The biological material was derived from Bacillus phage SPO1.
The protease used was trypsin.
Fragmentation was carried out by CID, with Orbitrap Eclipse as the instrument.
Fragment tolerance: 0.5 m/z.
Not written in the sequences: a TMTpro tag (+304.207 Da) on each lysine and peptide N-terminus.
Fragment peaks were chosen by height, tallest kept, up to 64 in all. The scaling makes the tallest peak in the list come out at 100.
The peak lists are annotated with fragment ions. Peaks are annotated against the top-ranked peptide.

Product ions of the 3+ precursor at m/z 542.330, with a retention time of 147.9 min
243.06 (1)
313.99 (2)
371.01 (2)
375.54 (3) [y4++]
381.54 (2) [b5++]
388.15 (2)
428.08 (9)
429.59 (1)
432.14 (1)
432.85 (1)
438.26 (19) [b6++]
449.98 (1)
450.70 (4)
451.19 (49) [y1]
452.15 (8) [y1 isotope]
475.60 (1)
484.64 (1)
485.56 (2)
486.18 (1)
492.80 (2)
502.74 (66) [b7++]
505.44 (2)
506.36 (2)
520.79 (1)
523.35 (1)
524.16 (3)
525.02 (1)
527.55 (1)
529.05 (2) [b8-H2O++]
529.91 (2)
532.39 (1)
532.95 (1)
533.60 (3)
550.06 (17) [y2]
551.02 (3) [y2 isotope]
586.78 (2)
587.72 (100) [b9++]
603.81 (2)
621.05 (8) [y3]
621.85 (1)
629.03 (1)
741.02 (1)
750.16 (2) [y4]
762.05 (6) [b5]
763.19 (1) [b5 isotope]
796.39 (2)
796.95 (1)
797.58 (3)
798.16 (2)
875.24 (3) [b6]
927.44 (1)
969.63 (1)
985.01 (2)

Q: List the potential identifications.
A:
  AADSILEAVK (prob. 0.99)